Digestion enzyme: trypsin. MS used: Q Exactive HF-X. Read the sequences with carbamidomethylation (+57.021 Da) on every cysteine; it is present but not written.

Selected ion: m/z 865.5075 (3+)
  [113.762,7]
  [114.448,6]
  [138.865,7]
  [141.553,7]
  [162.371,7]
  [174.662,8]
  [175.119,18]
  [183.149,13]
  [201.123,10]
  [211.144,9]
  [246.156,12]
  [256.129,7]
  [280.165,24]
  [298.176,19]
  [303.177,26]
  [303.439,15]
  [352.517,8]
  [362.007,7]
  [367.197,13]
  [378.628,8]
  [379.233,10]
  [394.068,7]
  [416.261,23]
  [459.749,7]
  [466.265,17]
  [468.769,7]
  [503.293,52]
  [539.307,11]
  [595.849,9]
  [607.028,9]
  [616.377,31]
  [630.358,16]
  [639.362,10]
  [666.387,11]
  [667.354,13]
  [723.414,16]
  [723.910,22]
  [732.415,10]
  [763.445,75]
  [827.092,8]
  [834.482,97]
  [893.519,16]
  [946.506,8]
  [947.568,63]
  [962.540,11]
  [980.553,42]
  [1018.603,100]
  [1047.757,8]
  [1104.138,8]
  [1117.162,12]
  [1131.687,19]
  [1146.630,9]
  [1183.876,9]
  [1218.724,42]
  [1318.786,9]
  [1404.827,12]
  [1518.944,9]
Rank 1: NPNKNVILSPLSVSIALAFLSLGAR
Certainty: almost certain, 99%
Alternative assignments: n/a
Formula: C118H200N32O33
Cleavages seen: 18 of 24
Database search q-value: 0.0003
Observed mass: 2593.501 Da
Order not shown by the fragments: N1-V6
Peaks accounted for: [(175.119, "y1"), (246.156, "y2"), (303.177, "y3"), (416.261, "y4"), (503.293, "y5"), (616.377, "y6"), (763.445, "y7"), (834.482, "y8"), (947.568, "y9"), (1018.603, "y10"), (1131.687, "y11"), (1218.724, "y12"), (1404.827, "y14"), (667.354, "b6"), (893.519, "b8"), (980.553, "b9"), (539.307, "b10++"), (595.849, "b11++"), (639.362, "b12++"), (732.415, "b14++"), (962.540, "b9-H2O"), (630.358, "b12-H2O++"), (723.414, "b14-H2O++"), (183.149, "int. PL-CO"), (201.123, "int. LS"), (211.144, "int. PL"), (280.165, "int. LSP-H2O"), (298.176, "int. LSP"), (723.910, "b14-H2O++ isotope")]